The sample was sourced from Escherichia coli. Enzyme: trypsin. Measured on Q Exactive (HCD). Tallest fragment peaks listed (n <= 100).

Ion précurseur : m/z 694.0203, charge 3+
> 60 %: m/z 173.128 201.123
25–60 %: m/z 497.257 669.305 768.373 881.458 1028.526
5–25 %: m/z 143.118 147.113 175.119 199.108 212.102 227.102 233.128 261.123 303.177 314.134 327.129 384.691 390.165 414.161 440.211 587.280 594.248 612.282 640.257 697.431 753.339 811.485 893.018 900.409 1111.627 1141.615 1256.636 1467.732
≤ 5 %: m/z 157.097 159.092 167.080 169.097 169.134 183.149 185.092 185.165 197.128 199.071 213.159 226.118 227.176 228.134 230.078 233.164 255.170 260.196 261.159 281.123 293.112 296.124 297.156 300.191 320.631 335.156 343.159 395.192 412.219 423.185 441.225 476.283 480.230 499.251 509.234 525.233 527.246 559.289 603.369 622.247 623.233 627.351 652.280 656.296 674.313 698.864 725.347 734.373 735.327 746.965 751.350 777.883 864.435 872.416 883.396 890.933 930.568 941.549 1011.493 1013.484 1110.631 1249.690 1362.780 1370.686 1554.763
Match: SLVPESPNDLFIVGDGHQR [99%]
Elemental formula: C91H142N26O30 | Share of listed intensity explained: 76% | Backbone bonds with an ion: 15 of 18 | Protein match: DNA 3'-5' helicase (ECs_5264, A0A0H3JRX8) | Species: Escherichia coli | Precursor neutral mass: 2079.039 Da
Peak identities: 175.119 is y1 | 303.177 is y2 | 497.257 is y4 | 612.282 is y5 | 669.305 is y6 | 335.156 is y6++ | 768.373 is y7 | 384.691 is y7++ | 881.458 is y8 | 1028.526 is y9 | 1141.615 is y10 | 1256.636 is y11 | 1370.686 is y12 | 1467.732 is y13 | 734.373 is y13++ | 1554.763 is y14 | 777.883 is y14++ | 890.933 is y16++ | 201.123 is b2 | 300.191 is b3 | 480.230 is y4-NH3 | 652.280 is y6-NH3 | 751.350 is y7-NH3 | 864.435 is y8-NH3 | 1011.493 is y9-NH3 | 173.128 is a2 | 157.097 is internal-VG | 167.080 is internal-SP-H2O | 169.134 is internal-VP-CO | 185.092 is internal-SP | 185.165 is internal-LV-CO | 197.128 is internal-VP | 199.108 is internal-PE-CO | 212.102 is internal-PN | 213.159 is internal-LV | 227.102 is internal-PE | 230.078 is internal-ND | 233.164 is internal-LF-CO | 261.159 is internal-LF | 296.124 is internal-PES-H2O | 314.134 is internal-PES | 327.129 is internal-PND | 343.159 is internal-NDL | 414.161 is internal-SPND | 440.211 is internal-PNDL | 525.233 is internal-PESPN | 587.280 is internal-PNDLF | 640.257 is internal-PESPND